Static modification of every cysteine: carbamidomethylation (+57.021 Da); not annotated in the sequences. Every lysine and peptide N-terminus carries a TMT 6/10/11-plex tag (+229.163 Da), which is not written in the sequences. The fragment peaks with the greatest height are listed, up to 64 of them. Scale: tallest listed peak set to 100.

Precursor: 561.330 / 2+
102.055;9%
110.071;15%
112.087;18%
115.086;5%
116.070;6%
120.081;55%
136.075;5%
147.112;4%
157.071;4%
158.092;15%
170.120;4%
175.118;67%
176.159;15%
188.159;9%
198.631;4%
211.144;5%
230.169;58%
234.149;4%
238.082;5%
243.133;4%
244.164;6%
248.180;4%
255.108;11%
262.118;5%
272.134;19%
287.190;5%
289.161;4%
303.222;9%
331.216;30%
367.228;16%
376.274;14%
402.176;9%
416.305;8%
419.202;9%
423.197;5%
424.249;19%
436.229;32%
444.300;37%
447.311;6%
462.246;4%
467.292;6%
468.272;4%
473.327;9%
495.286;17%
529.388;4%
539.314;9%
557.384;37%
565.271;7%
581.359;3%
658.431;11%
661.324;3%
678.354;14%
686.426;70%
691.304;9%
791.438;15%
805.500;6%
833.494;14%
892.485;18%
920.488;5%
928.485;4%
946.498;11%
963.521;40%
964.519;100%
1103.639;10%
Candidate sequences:
  TILEFNR [50%]
  TLLEFNR [50%]
Neutral mass: 1120.645 Da
Peaks accounted for (top candidate): 102.055 (imm E), 112.087 (imm R-NH3), 120.081 (imm F), 158.092 (y1-NH3), 175.118 (y1), 230.169 (cleaved tag), 243.133 (LE internal), 262.118 (FN internal), 272.134 (y2-NH3), 289.161 (y2), 303.222 (a1), 331.216 (b1), 416.305 (a2), 419.202 (y3-NH3), 436.229 (y3), 444.300 (b2), 529.388 (a3), 557.384 (b3), 565.271 (y4), 658.431 (a4), 661.324 (y5-NH3), 678.354 (y5), 686.426 (b4), 791.438 (y6), 805.500 (a5), 833.494 (b5)

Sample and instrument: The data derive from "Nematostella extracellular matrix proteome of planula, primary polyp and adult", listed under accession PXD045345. The sample derives from Nematostella vectensis. Sample details: material: decellularized mesoglea (extracellular matrix). Proteins were proteolysed with trypsin. Analysis was carried out on Q Exactive.